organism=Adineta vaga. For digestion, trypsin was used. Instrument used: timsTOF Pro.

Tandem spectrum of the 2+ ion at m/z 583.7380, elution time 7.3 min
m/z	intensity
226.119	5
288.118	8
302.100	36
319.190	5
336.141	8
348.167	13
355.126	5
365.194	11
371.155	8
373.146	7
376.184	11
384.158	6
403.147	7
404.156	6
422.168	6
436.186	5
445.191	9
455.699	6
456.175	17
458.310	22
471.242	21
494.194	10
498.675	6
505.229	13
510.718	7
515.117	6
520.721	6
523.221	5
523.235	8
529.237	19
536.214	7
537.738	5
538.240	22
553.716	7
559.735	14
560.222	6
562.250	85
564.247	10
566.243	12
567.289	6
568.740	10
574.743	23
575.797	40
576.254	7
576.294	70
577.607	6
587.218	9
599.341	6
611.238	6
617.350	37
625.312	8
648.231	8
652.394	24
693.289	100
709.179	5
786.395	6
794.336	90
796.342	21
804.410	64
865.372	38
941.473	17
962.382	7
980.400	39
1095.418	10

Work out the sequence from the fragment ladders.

The 2+ precursor ion, m/z 583.7380, has neutral mass 1165.461 Da.

y series from the C-terminal end, starting value H2O + H+ (19.018):
y? 376.184: +357.166 = an open gap
y? 505.229: +129.045 = E
y? 562.250: +57.021 = G
y? 693.289: +131.039 = M
y? 794.336: +101.047 = T
y? 865.372: +71.036 = A
y? 980.400: +115.028 = D
y? 1095.418: +115.018 = D
Last y -> MH+ (whole peptide): 71.05 = A

Partial sequence: ADDATMGE<357.166>.

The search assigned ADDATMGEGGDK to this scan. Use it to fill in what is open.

357.166: GGDK, 357.165 by calculation
Peptide mass: 1165.456 Da (calculated).

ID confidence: 99%
Fragment assignments:
y4: 376.184
y5: 505.229
y6: 562.250
y7: 693.289
y8: 794.336
y9: 865.372
y10: 980.400
y11: 1095.418
b3: 302.100
y10-18: 962.382
b4-18: 355.126
b5-18: 456.175
b6-18: 587.218
internal-DAT: 288.118
internal-DDAT: 403.147